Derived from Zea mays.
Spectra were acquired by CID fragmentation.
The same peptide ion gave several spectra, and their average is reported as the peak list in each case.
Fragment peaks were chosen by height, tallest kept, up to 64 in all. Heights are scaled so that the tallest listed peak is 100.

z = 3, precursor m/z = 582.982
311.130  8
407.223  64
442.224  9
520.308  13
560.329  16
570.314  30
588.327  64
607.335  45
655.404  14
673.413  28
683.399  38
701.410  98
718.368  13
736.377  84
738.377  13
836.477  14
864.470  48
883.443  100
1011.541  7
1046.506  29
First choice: KISATSIYFQ(+0.98)SLPYK, almost certain, 99%
Modified residues: deamidation on Q10
Monoisotopic mass: 1745.9240 Da
Intensity explained: 96%
Assignments: 883.443 y7, 701.410 b7, 736.377 y6, 588.327 b6, 407.223 y3, 864.470 b8, 607.335 y5, 683.399 b7-H2O, 570.314 b6-H2O, 1046.506 y8, 673.413 a7, 560.329 a6, 836.477 a8, 718.368 y6-H2O, 520.308 y4, 442.224 y7^2+, 311.130 int. YF, 1011.541 b9